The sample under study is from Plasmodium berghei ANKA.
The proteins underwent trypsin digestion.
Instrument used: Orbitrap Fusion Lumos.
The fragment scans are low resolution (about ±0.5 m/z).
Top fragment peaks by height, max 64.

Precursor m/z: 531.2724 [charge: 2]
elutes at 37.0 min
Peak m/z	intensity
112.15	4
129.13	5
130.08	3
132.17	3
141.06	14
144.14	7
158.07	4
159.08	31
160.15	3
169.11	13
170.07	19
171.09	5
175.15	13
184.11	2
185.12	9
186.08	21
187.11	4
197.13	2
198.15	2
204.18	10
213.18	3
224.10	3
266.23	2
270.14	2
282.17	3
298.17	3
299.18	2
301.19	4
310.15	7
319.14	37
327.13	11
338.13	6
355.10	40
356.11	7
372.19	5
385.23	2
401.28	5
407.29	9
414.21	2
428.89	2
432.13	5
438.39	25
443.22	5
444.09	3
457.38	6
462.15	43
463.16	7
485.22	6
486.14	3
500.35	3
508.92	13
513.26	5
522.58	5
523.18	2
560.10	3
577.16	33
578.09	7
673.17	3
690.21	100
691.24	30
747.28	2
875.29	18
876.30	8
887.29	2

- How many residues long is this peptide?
  8 residues in total.

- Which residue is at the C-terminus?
  R, that is, arginine.

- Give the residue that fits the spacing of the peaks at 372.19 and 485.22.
  With a residue mass of 113.08, leucine or isoleucine (L/I) matches the gap of 113.03.

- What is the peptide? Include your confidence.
  1) WK[+57.0215]IDGTER	90%

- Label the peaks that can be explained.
  y1-NH3 at 158.07, y1 at 175.15, b2-NH3 at 355.10, b2-NH3 M+1 at 356.11, b2 at 372.19, y7^2 at 438.39, y4 at 462.15, y4 M+1 at 463.16, b3 at 485.22, y5-NH3 at 560.10, y5 at 577.16, y5 M+1 at 578.09, y6 at 690.21, y6 M+1 at 691.24, y7 at 875.29, y7 M+1 at 876.30, b7 at 887.29